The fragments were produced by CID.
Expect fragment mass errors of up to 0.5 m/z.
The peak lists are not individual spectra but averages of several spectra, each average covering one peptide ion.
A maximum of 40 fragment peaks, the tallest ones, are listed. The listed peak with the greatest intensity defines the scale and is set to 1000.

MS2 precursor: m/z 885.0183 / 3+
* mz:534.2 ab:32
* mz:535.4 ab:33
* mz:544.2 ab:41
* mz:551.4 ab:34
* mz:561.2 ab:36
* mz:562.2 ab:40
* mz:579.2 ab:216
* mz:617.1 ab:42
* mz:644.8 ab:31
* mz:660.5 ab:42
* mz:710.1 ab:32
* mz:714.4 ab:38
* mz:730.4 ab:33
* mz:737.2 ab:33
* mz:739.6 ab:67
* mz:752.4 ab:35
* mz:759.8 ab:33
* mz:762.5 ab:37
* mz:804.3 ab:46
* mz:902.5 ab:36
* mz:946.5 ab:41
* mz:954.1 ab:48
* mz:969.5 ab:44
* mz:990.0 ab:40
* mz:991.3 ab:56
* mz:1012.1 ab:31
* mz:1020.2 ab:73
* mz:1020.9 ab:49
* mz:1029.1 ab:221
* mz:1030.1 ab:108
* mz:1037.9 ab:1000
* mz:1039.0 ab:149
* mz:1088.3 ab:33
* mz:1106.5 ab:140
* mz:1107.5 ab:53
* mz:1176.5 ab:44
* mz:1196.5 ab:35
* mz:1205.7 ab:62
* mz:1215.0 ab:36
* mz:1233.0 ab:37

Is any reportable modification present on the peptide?
Modifications to report: none.

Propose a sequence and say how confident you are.
NEDGYPAENGEGTNVDDNNNEEEK
Chance of being right: 99%

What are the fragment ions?
534.2	y4
762.5	y6
991.3	y8
1106.5	y9
739.6	y13 2+
954.1	y17 2+
1037.9	y19 2+
579.2	b5
1176.5	b11
946.5	b18 2+
1029.1	y19-H2O 2+
561.2	b5-H2O
562.2	b5-NH3
1107.5	y9 iso1

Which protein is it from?
Transcription elongation factor spt6 (spt6, Q09915), residues 17 to 40.

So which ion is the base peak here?
The peak at m/z 1037.9 belongs to y19 2+, i.e. the last 19 residues (PAENGEGTNVDDNNNEEEK), charge 2+.

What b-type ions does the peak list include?
b5, b11 and b18.